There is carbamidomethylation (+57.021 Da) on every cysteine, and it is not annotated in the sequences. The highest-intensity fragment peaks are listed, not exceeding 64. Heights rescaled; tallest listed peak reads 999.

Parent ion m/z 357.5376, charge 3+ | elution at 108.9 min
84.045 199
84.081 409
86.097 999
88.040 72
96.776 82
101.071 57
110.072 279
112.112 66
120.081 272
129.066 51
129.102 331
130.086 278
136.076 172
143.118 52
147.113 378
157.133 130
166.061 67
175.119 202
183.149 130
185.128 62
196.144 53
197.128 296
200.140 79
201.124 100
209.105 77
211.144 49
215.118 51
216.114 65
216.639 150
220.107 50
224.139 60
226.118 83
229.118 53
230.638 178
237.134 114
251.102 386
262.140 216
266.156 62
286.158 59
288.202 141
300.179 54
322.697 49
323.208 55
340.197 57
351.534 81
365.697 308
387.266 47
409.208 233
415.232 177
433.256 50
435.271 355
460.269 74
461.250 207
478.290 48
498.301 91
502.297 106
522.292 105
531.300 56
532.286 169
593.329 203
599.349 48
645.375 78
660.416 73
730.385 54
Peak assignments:
m/z 147.113: y1 +K
m/z 262.140: y2 +D
m/z 409.208: y3 +F
m/z 522.292: y4 +L
m/z 593.329: y5 +A
m/z 730.385: y6 +H
m/z 365.697: y6^2
m/z 415.232: y7^2 +V
m/z 129.102: y1-H2O
m/z 130.086: y1-NH3
m/z 224.139: b2-H2O
m/z 323.208: b3-H2O
m/z 460.269: b4-H2O
m/z 461.250: b4-NH3
m/z 230.638: b4-H2O^2
m/z 531.300: b5-H2O
m/z 532.286: b5-NH3
m/z 266.156: b5-H2O^2
m/z 645.375: b6-NH3
m/z 322.697: b6-H2O^2
m/z 101.071: a1
m/z 351.534: precursor-H2O^3
m/z 157.133: int. AL-CO
m/z 185.128: int. AL
m/z 209.105: int. HA
m/z 237.134: int. VH
m/z 84.045: imm(Q-NH3)
m/z 84.081: imm(K-NH3)
m/z 86.097: imm(L/I)
m/z 88.040: imm(D)
m/z 110.072: imm(H)
m/z 120.081: imm(F)
Peptide call: QLVHALFDK
How sure: 99%
Mods: none | Formula: C50H79N13O13 | Calculated mass: 1069.5920 Da | Mass error: -1.0 ppm | Share of listed intensity explained: 64% | Bonds covered: 7 of 8 | Observed mass: 1069.591 Da | Order taken from the database: Q1-L2

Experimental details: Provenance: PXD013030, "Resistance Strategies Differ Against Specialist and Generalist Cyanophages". Sample details: organism: Synechococcus; treatment: cyanophage infection. The digesting enzyme was trypsin. Which instrument and fragmentation? Q Exactive and HCD.